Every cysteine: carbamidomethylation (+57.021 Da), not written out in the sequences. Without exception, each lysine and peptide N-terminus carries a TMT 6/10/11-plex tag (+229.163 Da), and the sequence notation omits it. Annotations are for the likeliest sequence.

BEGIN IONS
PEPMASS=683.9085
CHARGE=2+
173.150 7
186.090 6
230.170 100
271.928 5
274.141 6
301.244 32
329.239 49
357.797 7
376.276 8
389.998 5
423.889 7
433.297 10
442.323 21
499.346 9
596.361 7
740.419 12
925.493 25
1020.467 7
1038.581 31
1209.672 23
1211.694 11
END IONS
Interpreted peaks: 230.17 -> tag ion, 301.24 -> a1, 329.24 -> b1, 376.28 -> y1, 433.30 -> y2, 442.32 -> b2, 499.35 -> b3, 596.36 -> y3, 740.42 -> y5, 925.49 -> y7, 1038.58 -> y8
Peptide candidates: {"VLGQGSYGK": "99%"}
Chemical formula: C56[13C]8H105N13[15N]2O17
Calculated mass: 1365.8022 Da
Error: +0.2 ppm
Intensity explained: 78%
Species: Homo sapiens
Measured neutral mass: 1365.802 Da
Order not shown by the fragments: G5-S6

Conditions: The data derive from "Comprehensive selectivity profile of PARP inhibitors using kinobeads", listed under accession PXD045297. The sample originates from Homo sapiens. Lysate mix (HEK293, K-562, placenta, HepG2) incubated with kinobeads and inhibitor dose series (30 uM start, 5-fold dilution); TMT labelled, no offline fractionation, Orbitrap LC-MS/MS. Sample conditions: material: lysate mix of HEK293, K-562, HepG2 cells and placenta; method: kinobeads pull-down, TMT labelled. Proteins were subjected to digestion with trypsin.